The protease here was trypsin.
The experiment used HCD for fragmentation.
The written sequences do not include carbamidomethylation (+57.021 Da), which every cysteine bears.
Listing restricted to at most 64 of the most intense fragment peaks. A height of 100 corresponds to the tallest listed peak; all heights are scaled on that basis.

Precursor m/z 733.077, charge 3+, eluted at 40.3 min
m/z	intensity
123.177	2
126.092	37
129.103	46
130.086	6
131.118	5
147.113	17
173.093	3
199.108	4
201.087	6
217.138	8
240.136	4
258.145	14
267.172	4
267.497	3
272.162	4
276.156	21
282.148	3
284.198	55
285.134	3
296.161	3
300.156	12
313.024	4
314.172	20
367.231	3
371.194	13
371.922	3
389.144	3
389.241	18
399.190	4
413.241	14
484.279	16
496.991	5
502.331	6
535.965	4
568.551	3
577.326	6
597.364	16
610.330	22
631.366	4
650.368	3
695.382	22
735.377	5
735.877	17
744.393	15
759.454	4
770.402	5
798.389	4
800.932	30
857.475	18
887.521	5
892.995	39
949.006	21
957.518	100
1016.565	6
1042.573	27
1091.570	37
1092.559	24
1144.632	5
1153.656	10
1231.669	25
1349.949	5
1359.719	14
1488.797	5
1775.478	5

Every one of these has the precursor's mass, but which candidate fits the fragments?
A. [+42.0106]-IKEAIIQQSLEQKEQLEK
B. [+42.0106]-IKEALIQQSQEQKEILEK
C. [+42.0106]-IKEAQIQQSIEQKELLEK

Answer: B
How many b and y ions does each candidate match? 15 for A, 19 for B and 14 for C.

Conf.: 90%
Other candidates: IK[+42.0106]EALIQQSQEQKEILEK, probability 5%
Matched peaks for the first candidate:
- y1-H2O, 129.103
- y1-NH3, 130.086
- y1, 147.113
- internal EA-CO, 173.093
- internal EA, 201.087
- y2-H2O, 258.145
- b2-NH3, 267.172
- y2, 276.156
- b2, 284.198
- internal EAL-H2O, 296.161
- internal EAL, 314.172
- y3, 389.241
- b3, 413.241
- b4, 484.279
- y4, 502.331
- b5, 597.364
- y5, 631.366
- y12-NH3²⁺, 735.877
- y12²⁺, 744.393
- y13²⁺, 800.932
- y14²⁺, 857.475
- y7, 887.521
- y15²⁺, 892.995
- y16-NH3²⁺, 949.006
- y16²⁺, 957.518
- y8, 1016.565
- y9, 1144.632
- y10, 1231.669
- y11, 1359.719